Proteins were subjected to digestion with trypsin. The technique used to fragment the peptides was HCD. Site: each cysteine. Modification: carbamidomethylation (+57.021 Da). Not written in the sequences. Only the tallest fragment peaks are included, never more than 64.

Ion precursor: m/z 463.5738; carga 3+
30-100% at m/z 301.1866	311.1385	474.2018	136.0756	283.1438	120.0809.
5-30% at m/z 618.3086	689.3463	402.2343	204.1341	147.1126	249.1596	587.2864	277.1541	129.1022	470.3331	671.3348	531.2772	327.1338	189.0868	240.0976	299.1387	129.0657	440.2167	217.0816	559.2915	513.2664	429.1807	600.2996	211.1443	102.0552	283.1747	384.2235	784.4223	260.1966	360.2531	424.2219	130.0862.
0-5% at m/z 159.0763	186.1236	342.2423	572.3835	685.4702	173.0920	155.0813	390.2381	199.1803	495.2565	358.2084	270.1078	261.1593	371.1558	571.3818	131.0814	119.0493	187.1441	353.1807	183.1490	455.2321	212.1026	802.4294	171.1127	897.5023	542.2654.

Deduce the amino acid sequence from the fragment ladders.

Given a precursor m/z of 463.5738 and a charge of 3+, the neutral mass equals 1387.700 Da.

y series, read from the C-terminus, beginning at water plus a proton (19.018):
y1 147.1126: +128.0948 = K
y2 204.1341: +57.0215 = G
y3 301.1866: +97.0525 = P
y4 402.2343: +101.0477 = T
y5 531.2772: +129.0429 = E
y6 618.3086: +87.0314 = S
y7 689.3463: +71.0377 = A
y8 802.4294: +113.0831 = L/I
From the last y ion up to MH+: 586.28 = an unread stretch

Starting from a proton (1.007), the b series reads from the N-terminus:
b2 311.1385: +310.1312 = possibly F + Y
b3 474.2018: +163.0633 = Y
b4 587.2864: +113.0846 = L/I

From these steps alone: <310.1312>YLLASETPGK. L stands for leucine or isoleucine, which have the same mass.

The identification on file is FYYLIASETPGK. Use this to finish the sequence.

- FY: calculated 310.132, observed 310.1312
Calculated mass 1387.702 Da; observed 1387.700 Da.

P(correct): 99%
Matched peaks: [(301.1866, "y3"), (311.1385, "b2"), (474.2018, "b3"), (136.0756, "Y immonium"), (283.1438, "a2"), (120.0809, "F immonium"), (618.3086, "y6"), (689.3463, "y7"), (402.2343, "y4"), (204.1341, "y2"), (147.1126, "y1"), (249.1596, "int(YL-CO)"), (587.2864, "b4"), (277.1541, "int(YL)"), (129.1022, "y1-H2O"), (671.3348, "y7-H2O"), (531.2772, "y5"), (327.1338, "int(YY)"), (189.0868, "int(SE-CO)"), (299.1387, "int(YY-CO)"), (440.2167, "int(YYL)"), (217.0816, "int(SE)"), (559.2915, "a4"), (513.2664, "y5-H2O"), (600.2996, "y6-H2O"), (102.0552, "E immonium"), (283.1747, "y3-H2O"), (384.2235, "y4-H2O"), (784.4223, "y8-H2O"), (130.0862, "y1-NH3"), (159.0763, "int(AS)"), (186.1236, "y2-H2O"), (155.0813, "int(PG)"), (390.2381, "int(YLI)"), (131.0814, "int(AS-CO)"), (802.4294, "y8"), (897.5023, "y9-H2O")]